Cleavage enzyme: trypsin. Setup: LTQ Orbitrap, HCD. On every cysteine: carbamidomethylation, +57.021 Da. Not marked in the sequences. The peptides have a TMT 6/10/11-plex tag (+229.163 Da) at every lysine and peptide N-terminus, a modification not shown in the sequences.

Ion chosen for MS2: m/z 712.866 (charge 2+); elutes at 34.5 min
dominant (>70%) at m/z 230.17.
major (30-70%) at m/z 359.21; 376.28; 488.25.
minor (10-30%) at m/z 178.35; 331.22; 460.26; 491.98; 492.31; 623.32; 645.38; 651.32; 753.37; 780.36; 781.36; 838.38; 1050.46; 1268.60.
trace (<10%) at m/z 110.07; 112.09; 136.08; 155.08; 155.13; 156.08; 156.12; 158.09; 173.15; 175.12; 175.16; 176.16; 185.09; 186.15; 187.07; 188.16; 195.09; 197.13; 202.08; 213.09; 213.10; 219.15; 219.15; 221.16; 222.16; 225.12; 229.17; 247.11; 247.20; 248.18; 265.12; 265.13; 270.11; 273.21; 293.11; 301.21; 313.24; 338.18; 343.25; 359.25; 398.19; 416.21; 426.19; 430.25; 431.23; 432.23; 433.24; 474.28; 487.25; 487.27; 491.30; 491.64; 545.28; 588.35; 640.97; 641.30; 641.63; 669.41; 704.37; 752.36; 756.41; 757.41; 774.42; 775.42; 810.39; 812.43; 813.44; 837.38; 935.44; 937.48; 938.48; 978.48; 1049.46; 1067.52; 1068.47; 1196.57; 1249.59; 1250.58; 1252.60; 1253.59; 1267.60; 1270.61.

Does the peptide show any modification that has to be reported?
Modifications to report: none.

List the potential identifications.
EEGYEPDK (very likely)

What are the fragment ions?
376.28 -> y1 | 491.30 -> y2 | 588.35 -> y3 | 937.48 -> y6 | 359.21 -> b1 | 488.25 -> b2 | 545.28 -> b3 | 837.38 -> b5 | 1049.46 -> b7 | 359.25 -> y1-NH3 | 474.28 -> y2-NH3 | 331.22 -> a1 | 460.26 -> a2 | 136.08 -> imm(Y) | 230.17 -> whole tag

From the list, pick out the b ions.
b1, b2, b3, b5 and b7.

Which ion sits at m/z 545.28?
It is b3 at m/z 545.28: the first 3 residues (EEG), charge 1+.

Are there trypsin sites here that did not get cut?
The peptide contains none.

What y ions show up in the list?
y1, y2, y3 and y6.